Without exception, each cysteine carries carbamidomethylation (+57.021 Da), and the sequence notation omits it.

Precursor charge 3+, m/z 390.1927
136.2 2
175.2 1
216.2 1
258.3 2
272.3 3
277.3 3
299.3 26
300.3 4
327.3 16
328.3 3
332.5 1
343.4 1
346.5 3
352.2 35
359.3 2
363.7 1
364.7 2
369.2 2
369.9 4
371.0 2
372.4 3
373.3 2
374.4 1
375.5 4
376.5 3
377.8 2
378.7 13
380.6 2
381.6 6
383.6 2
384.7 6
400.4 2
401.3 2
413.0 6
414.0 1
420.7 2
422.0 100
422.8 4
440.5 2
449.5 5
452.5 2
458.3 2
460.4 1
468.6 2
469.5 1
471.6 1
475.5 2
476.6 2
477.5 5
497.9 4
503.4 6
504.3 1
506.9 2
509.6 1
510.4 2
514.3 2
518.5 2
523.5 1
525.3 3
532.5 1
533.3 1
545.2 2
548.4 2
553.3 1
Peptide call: YYPTEDKPR
Match confidence: very high
Alternatives: none close
Chemical formula: C53H77N13O17; Calculated mass: 1167.5560 Da; Share of listed intensity explained: 45%; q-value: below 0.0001
Fragment assignments: 272.3 [y2], 400.4 [y3], 422.0 [y7 2+], 327.3 [b2], 525.3 [b4], 299.3 [a2]

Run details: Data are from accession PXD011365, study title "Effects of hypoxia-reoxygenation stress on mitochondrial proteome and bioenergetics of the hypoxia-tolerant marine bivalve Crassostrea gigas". Sample organism: Magallana gigas. The sample: material: gill mitochondria; extract: phosphoprotein-enriched mitochondrial proteins. The digesting enzyme was trypsin. Fragmentation: CID. MS2 resolution: low (0.5 m/z tolerance).